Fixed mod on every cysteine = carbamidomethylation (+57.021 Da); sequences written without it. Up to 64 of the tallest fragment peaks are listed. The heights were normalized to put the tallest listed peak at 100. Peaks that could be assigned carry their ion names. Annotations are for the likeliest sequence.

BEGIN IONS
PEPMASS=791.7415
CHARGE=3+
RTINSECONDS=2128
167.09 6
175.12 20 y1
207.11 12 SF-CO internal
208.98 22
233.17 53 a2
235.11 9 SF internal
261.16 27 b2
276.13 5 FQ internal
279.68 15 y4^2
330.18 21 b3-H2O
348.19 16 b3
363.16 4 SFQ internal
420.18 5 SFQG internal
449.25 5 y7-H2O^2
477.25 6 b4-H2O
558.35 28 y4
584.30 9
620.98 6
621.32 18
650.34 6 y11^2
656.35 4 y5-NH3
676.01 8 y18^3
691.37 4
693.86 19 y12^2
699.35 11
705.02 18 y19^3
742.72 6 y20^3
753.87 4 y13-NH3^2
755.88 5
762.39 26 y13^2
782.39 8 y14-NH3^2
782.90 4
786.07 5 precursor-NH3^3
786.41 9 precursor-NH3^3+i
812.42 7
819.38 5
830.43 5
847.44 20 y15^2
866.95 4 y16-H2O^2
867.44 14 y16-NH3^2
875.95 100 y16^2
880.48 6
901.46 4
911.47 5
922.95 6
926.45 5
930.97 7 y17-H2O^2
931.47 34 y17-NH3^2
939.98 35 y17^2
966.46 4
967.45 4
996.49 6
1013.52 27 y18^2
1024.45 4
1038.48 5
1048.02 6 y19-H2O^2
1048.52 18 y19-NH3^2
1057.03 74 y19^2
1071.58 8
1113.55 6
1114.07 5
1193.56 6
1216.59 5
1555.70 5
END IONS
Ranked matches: {"FLSFQGLGHSANAQELDQVRR": "99%"}
Mods: none | Formula: C103H161N33O32 | Calculated mass: 2372.1985 Da | Error: +1.7 ppm | Matched intensity: 79% | Bonds covered: 11 of 20 | Protein: Phospholipase/carboxylesterase (TGGT1_228290, S7W616) | Position in protein: 462-482

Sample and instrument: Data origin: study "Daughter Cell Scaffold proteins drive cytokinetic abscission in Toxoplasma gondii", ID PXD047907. In terms of species, the sample is from Toxoplasma gondii GT1. The proteins underwent trypsin digestion. Instrument used: Q Exactive.